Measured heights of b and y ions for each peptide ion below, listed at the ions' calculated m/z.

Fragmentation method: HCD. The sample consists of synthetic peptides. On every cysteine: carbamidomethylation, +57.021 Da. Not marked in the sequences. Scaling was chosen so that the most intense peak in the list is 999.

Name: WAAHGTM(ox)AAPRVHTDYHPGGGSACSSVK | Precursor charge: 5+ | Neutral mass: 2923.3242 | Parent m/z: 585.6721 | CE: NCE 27
peak_mz,relative abundance,annotation
147.113,81,y1
246.181,23,y2
258.124,57,b2
290.642,37,y5²⁺
312.648,12,b6²⁺
326.160,19,y6²⁺
329.161,11,b3
333.213,21,y3
386.166,22,b7²⁺
420.245,84,y4
421.684,38,b8²⁺
455.208,8,y10²⁺
457.203,10,b9²⁺
466.220,23,b4
468.231,10,b13³⁺
503.735,999,y11²⁺
505.729,11,b10²⁺
508.225,17,y15³⁺
540.256,51,b15³⁺
572.264,43,y12²⁺
580.276,157,y5
624.289,13,b6
633.314,20,b12²⁺
640.297,110,b17³⁺
651.313,56,y6
653.796,146,y13²⁺
671.318,288,y19³⁺
672.648,16,b18³⁺
694.997,42,y20³⁺
701.844,17,b13²⁺
711.309,26,y14²⁺
718.676,98,y21³⁺
738.345,22,y7
758.680,19,b22³⁺
767.688,36,y22³⁺
782.359,30,b23³⁺
795.367,27,y8
801.371,53,y23³⁺
809.881,20,b15²⁺
820.378,50,y24³⁺
852.388,70,y9
891.412,65,b16²⁺
909.409,95,y10
1006.462,80,y11
1006.474,80,y19²⁺

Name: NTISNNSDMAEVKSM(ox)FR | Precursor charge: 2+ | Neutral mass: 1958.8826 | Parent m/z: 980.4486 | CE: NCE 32
peak_mz,relative abundance,annotation
175.119,278,y1
216.098,804,b2
329.182,204,b3
556.255,706,y4
684.350,613,y5
772.845,306,y13²⁺
783.418,236,y6
816.361,999,y14²⁺
872.903,556,y15²⁺
983.498,555,y8
1114.538,209,y9
1316.597,510,y11
1430.640,207,y12

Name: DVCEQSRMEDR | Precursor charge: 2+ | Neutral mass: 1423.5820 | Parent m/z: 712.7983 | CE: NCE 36
peak_mz,relative abundance,annotation
175.119,999,y1
215.103,127,b2
290.146,616,y2
353.669,12,y5²⁺
375.133,145,b3
397.185,27,y6²⁺
419.188,77,y3
461.214,241,y7²⁺
504.176,51,b4
525.735,60,y8²⁺
550.229,194,y4
605.751,130,y9²⁺
655.285,998,y10²⁺
719.266,10,b6
875.368,80,b7
1006.408,32,b8
1050.463,8,y8
1135.451,314,b9
1250.478,393,b10

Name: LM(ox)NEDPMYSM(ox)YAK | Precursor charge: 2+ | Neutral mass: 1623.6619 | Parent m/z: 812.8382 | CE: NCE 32
peak_mz,relative abundance,annotation
147.113,66,y1
218.150,102,y2
261.127,590,b2
375.170,165,b3
381.213,127,y3
503.722,86,y8²⁺
504.212,110,b4
528.249,87,y4
615.281,257,y5
619.239,137,b5
778.344,200,y6
909.384,68,y7
1006.437,999,y8
1121.464,213,y9
1250.507,81,y10
1364.550,244,y11